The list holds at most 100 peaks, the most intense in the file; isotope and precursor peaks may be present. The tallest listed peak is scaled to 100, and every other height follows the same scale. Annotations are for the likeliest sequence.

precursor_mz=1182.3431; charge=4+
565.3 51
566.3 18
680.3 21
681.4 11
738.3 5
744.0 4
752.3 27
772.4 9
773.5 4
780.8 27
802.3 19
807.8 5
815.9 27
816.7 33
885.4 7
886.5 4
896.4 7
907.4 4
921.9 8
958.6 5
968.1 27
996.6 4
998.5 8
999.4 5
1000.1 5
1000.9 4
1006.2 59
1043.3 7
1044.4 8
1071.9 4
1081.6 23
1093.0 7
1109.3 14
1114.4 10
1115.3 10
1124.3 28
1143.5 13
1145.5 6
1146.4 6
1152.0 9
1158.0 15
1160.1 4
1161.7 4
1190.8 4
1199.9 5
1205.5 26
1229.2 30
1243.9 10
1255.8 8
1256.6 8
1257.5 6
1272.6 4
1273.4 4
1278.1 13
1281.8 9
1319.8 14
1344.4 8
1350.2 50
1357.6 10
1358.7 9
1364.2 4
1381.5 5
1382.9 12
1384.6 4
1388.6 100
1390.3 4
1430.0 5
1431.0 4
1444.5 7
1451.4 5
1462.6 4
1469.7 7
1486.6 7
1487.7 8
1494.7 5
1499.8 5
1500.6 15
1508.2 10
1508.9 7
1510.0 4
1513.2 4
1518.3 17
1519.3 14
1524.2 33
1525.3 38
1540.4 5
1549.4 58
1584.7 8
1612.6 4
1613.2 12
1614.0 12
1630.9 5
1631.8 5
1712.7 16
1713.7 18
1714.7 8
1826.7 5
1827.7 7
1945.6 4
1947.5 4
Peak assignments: 565.3 [y4]; 680.3 [y5 +D]; 896.4 [y7 +TD]; 1043.3 [y8 +F]; 1114.4 [y9 +A]; 1357.6 [y12 +TAA]; 1486.6 [y13 +E]; 744.0 [y13 2+]; 1712.7 [y15 +PE]; 1826.7 [y16 +N]; 1255.8 [y19 2+ +YYK[+229.1629]]; 1500.6 [y23 2+]; 1613.2 [y26 2+ +GAP]; 1243.9 [y28 3+ +FK[+229.1629]]; 772.4 [b5]; 885.4 [b6 +L]; 998.5 [b7 +L]; 1145.5 [b8 +F]; 752.3 [b9 2+ +K[+229.1629]]; 780.8 [b10 2+ +G]; 1630.9 [b11 +A]; 815.9 [b11 2+]; 1109.3 [b16 2+]; 1190.8 [b17 2+ +Y]; 1508.2 [b20 2+ +YK[+229.1629]N]; 1158.0 [b24 3+]; 1518.3 [b34 3+]; 566.3 [y4 13C]; 681.4 [y5 13C]; 773.5 [b5 13C]; 886.5 [b6 13C]; 999.4 [b7 13C]; 1358.7 [y12 13C]; 1487.7 [y13 13C]; 1631.8 [b11 13C]; 1713.7 [y15 13C]
Leading candidate: [+229.1629]-NNQGELLFK[+229.1629]GAPIC[+57.0215]SEYYK[+229.1629]NPEETAAAFTDDGWFR, firm
Precursor mass error: +0.3 ppm | Explained intensity: 34% | Source protein: Long-chain-fatty-acid--CoA ligase 4 (FAA4, P47912) | Position in protein: 497-531 | Protein's organism: Saccharomyces cerevisiae | Order taken from the database: N1-E5, I13-E16, Y18-K19, P21-E22, T29-D30, G32-F34

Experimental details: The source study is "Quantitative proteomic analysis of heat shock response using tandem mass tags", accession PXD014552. Species: Saccharomyces cerevisiae. Sample details: run type: fraction series; method: TMT 2-plex, multinotch SPS-MS3, Orbitrap Fusion; fraction: super-fraction 8. Fragment m/z values are accurate only to about 0.5.